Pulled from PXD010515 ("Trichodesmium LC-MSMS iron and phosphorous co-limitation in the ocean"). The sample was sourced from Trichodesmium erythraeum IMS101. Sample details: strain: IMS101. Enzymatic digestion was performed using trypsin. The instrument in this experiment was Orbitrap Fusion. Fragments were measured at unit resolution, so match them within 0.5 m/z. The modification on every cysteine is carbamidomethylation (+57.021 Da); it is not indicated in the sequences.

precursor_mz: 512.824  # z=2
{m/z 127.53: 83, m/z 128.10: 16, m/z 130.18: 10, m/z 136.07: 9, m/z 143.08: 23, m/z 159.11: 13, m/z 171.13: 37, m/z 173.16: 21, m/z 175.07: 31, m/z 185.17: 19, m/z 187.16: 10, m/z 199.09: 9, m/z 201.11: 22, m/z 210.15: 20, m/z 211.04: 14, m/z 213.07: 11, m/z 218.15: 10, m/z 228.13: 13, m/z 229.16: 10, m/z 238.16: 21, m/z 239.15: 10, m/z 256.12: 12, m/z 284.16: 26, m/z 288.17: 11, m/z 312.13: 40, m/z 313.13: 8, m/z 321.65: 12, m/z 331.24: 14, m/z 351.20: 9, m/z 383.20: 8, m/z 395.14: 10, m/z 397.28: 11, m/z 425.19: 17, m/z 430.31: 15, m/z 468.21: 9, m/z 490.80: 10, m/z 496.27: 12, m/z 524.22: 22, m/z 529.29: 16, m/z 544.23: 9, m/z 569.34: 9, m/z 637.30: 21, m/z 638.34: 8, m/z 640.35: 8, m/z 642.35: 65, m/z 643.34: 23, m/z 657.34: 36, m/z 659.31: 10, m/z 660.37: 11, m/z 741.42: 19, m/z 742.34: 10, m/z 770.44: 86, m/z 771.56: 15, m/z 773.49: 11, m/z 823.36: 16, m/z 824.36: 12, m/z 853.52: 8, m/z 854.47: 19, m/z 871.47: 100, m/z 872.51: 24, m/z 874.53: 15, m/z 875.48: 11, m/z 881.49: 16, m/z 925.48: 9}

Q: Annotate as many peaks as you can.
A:
mz,ion
218.15,y2 +AK
331.24,y3 +I
430.31,y4 +V
642.35,y6 +PD
321.65,y6++
741.42,y7 +V
854.47,y8 +L
925.48,y9 +A
171.13,b2 +VA
284.16,b3 +L
383.20,b4 +V
201.11,y2-NH3
143.08,a2
256.12,a3
643.34,y6 M+1
742.34,y7 M+1

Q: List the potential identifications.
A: VALVPDVIAK
How sure: high

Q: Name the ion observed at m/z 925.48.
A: Peak m/z 925.48 -> y9: the last 9 residues (ALVPDVIAK), charge 1+.

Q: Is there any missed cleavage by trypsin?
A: None were missed.

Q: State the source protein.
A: NAD(P) transhydrogenase subunit alpha part 1 (Tery_4705, Q10VQ6), residues 16 to 25.